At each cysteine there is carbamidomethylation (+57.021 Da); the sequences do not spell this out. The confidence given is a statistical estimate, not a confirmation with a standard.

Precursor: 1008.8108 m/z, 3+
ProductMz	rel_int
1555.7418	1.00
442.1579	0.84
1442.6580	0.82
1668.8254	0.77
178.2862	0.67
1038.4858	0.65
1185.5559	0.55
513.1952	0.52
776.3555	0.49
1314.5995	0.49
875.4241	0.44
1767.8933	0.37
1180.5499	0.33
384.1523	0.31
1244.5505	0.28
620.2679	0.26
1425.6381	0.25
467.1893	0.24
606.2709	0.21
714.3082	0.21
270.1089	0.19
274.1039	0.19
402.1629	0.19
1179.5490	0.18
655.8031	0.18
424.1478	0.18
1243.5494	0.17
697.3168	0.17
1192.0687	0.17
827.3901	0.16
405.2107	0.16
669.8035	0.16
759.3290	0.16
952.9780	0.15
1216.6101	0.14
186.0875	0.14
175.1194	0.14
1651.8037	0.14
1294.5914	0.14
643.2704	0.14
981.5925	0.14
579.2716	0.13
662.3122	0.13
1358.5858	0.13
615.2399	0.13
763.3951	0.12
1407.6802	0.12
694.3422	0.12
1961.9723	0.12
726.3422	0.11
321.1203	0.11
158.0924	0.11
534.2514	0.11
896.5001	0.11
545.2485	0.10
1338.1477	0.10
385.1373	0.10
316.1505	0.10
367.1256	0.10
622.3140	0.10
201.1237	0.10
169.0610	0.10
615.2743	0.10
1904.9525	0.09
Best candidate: QGTDGALAM[Oxidation]AMGHVILQEFYVNQETER, 70%; QGTDGALAMAM[Oxidation]GHVILQEFYVNQETER, 25%
The site of the modification is ambiguous.
Matched peaks (best match):
mz,ion
1555.74,y12
442.16,b5-NH3
1442.66,y11
1668.83,y13
1038.49,y8
1185.56,y9
513.20,b6-NH3
776.36,y6
1314.60,y10
875.42,y7
1767.89,y14
384.15,b4-H2O
620.27,b13-H2O++
270.11,b3-NH3
274.10,int(GTD)
402.16,b4
697.32,b8-NH3
405.21,y3
669.80,b14-H2O++
759.33,y6-NH3
952.98,y15++
186.09,b2
175.12,y1
1651.80,y13-NH3
662.31,y5
1961.97,y16
726.34,b15-H2O++
158.09,a2
534.25,y4
385.14,b4-NH3
169.06,b2-NH3
1904.95,y15

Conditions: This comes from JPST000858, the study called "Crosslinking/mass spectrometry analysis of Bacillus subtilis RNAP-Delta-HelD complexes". The sample: organism: Bacillus subtilis; material: purified RNA polymerase complex; genotype: RNAP from helD and rpoE (delta) deletion strain; treatment: delta added; extract: unfractionated digest (10%). Peptides were produced with trypsin as the protease. Spectra from Orbitrap Fusion Lumos.